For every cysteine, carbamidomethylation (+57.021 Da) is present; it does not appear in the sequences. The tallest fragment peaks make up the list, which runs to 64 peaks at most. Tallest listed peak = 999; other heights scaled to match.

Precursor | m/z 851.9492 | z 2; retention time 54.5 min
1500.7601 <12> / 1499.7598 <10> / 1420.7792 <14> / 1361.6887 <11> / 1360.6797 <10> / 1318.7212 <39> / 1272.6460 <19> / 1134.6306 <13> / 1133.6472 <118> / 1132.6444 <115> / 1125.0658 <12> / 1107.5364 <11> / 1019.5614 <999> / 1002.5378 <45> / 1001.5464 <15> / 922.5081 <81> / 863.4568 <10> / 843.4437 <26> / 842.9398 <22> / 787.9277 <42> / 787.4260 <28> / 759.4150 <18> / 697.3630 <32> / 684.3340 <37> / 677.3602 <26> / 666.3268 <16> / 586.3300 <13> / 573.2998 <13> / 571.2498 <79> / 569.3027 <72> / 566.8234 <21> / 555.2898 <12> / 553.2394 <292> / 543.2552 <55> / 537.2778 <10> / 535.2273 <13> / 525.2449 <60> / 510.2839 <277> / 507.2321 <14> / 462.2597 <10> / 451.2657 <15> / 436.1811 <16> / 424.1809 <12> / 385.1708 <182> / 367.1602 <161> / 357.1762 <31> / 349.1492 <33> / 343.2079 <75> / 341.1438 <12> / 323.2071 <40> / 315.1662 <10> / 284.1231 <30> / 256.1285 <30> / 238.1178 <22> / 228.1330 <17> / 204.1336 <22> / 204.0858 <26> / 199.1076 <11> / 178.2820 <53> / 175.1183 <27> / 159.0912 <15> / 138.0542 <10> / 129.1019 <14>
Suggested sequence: (ac)-SGPTWLPPKQPEPAR
Confidence in the match: high, 99%
Formula: C78H119N21O22 | Monoisotopic mass: 1701.8839 Da | Precursor error: -0.0 ppm | Explained intensity: 86% | Bond coverage: 10 of 14 | Taxon: Homo sapiens | Measured neutral mass: 1701.884 Da
Explained peaks:
175.1183: y1 +R
343.2079: y3 +PA
569.3027: y5 +PE
697.3630: y6 +Q
922.5081: y8 +PK
1019.5614: y9 +P
510.2839: y9++
1132.6444: y10 +L
566.8234: y10++
1318.7212: y11 +W
787.4260: y14++ +GPT
284.1231: b3 +(ac)-SGP
385.1708: b4 +T
571.2498: b5 +W
684.3340: b6 +L
1360.6797: b12
1001.5464: y9-H2O
1002.5378: y9-NH3
367.1602: b4-H2O
553.2394: b5-H2O
666.3268: b6-H2O
256.1285: a3
357.1762: a4
543.2552: a5
842.9398: prec-H2O++
199.1076: PT internal
323.2071: PPK internal
451.2657: PPKQ internal
677.3602: PPKQPE internal
159.0912: imm W
787.9277: y14++ isotope
843.4437: prec-H2O++ isotope
1133.6472: y10 isotope
1361.6887: b12 isotope

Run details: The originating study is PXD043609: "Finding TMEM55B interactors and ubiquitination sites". The sample was taken from Homo sapiens. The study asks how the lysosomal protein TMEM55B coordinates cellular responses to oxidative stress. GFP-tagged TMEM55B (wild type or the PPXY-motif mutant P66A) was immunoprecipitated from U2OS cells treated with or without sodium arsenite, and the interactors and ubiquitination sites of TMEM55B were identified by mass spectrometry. Protease used: trypsin. Acquisition: HCD on Orbitrap Fusion Lumos.